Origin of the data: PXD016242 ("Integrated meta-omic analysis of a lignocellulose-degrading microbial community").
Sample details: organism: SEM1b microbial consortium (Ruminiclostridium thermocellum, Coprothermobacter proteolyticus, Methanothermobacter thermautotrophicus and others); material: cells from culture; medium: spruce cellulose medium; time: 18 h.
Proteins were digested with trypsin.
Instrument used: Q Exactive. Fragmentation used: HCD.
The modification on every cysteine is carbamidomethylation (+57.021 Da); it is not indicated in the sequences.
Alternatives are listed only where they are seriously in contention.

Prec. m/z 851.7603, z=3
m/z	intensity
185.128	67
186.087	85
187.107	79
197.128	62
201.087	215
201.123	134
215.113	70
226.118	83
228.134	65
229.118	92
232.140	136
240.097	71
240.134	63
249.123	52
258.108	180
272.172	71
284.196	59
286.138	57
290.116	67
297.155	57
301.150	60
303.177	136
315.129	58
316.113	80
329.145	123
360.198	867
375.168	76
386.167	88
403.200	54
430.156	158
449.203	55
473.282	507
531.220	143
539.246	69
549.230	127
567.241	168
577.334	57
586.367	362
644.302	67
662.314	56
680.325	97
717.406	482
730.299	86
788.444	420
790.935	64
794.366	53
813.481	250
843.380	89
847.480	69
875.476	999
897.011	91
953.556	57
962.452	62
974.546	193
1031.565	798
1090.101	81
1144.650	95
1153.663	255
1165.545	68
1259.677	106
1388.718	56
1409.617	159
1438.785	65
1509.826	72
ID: SSTAGYINSVNAEDIGVSAMLLGAGR
Probability: 0.99
Modified residues: none; Elemental formula: C107H177N31O39S; Calculated monoisotopic mass: 2552.2541 Da; Backbone bonds with an ion: 16 of 25; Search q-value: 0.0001; From protein: Pyrimidine-nucleoside phosphorylase (Cthe_0678, A3DD84); Species: Acetivibrio thermocellus
Annotation: 186.09 internal NA, 187.11 internal SV, 201.09 internal AE, 201.12 internal DI-CO, 215.11 y2-NH3, 228.13 internal IN, 229.12 internal DI, 232.14 y2, 258.11 b3-H2O, 284.20 internal LLG, 286.14 internal DIG, 290.12 internal SAM, 301.15 internal NSV, 303.18 y3, 315.13 internal NAE, 316.11 internal AED, 329.15 b4-H2O, 360.20 y4, 386.17 b5-H2O, 403.20 internal SAML, 430.16 internal NAED, 473.28 y5, 539.25 a6, 549.23 b6-H2O, 567.24 b6, 586.37 y6, 662.31 b7-H2O, 680.33 b7, 717.41 y7, 788.44 y8, 794.37 b8, 875.48 y9, 962.45 b10-H2O, 974.55 y10, 1031.57 y11, 1144.65 y12, 1165.55 b12, 1259.68 y13, 1388.72 y14, 1409.62 b14